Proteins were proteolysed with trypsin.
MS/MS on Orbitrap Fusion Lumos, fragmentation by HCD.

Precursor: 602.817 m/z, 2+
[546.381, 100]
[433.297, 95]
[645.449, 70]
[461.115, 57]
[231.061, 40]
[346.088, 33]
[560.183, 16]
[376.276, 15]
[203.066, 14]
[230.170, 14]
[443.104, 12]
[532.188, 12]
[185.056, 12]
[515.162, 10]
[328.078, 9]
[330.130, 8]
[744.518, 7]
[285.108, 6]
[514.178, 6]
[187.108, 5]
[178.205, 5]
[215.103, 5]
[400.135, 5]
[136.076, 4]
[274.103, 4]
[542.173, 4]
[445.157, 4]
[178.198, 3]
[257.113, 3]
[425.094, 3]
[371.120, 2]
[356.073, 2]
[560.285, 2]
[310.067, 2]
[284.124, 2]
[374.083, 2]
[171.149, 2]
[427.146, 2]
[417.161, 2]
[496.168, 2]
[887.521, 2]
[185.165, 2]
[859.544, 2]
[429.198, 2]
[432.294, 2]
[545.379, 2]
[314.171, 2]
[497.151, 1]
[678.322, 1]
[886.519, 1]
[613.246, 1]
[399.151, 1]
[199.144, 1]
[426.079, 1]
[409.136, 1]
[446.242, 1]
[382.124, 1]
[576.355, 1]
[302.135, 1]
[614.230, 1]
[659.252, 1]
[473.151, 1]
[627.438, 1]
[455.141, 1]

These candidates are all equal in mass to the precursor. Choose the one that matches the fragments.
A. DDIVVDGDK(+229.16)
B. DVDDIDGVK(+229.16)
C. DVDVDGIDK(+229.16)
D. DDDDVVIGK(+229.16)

Answer: D
How many b and y ions match? 2 for A, 4 for B, 4 for C and 11 for D.

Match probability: 99%
Ion assignments:
mz,ion
171.149,internal-VV-CO
187.108,internal-DV-CO
199.144,internal-VV
203.066,a2+
215.103,internal-DV
230.170,tag ion
231.061,b2+
314.171,internal-DVV
328.078,b3-H2O+
330.130,internal-DDV
346.088,b3+
376.276,y1+
429.198,internal-DDVV
433.297,y2+
443.104,b4-H2O+
445.157,internal-DDDV
461.115,b4+
532.188,a5+
542.173,b5-H2O+
546.381,y3+
560.183,b5+
627.438,y4-H2O+
645.449,y4+
659.252,b6+
744.518,y5+
859.544,y6+